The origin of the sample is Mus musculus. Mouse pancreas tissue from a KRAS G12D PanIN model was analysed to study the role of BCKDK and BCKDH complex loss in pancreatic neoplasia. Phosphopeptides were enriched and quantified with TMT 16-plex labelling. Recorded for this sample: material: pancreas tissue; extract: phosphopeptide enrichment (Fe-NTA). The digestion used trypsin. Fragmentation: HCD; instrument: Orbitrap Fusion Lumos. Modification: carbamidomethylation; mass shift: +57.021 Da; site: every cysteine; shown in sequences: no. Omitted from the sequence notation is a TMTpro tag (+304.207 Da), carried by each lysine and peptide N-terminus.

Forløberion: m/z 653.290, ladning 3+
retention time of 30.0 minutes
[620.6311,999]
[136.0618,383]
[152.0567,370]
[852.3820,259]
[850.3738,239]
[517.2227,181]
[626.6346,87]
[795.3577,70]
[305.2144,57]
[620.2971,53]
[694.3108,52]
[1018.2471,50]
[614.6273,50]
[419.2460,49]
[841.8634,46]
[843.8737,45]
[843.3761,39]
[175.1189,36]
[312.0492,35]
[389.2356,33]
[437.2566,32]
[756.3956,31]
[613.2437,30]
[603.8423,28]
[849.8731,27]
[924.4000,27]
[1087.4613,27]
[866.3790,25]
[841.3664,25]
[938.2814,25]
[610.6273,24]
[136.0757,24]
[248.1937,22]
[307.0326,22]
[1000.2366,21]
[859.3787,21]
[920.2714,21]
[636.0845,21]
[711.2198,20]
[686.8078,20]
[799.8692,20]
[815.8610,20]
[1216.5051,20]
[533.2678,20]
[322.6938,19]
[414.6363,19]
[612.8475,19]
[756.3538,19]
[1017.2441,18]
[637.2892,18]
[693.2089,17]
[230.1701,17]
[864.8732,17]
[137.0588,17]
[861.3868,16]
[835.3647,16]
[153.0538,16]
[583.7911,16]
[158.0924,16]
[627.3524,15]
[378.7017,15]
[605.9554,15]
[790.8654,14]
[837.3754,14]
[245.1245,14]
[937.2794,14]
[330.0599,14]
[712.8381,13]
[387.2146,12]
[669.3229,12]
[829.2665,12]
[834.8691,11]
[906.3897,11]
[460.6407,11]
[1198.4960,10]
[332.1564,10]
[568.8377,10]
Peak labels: 175.12: y1 | 637.29: y7 | 694.31: y8 | 795.36: y9 | 924.40: y10 | 1087.46: y11 | 1216.51: y12 | 686.81: y13(2+) | 158.09: y1-NH3 | 245.12: y2-NH3 | 332.16: y3-NH3 | 906.39: y10-H2O | 1198.50: y12-H2O | 322.69: b4-H3PO4(2+) | 387.21: b5-H3PO4(2+) | 533.27: b7-H3PO4(2+) | 583.79: b8-H3PO4(2+) | 669.32: b11-H3PO4(2+) | 712.84: b12-H3PO4(2+) | 756.35: b13-H3PO4(2+) | 799.87: b14-H3PO4(2+) | 620.63: parent-H3PO4(3+) | 136.08: imm(Y) | 305.21: tag ion
Possible identities:
* GGS(+79.97)REYETGGGSSSSR - very high
Theoretical neutral mass: 1956.8499 Da
Measured neutral mass: 1956.848 Da
Stretches of unproven order: G1-S3, G10-S15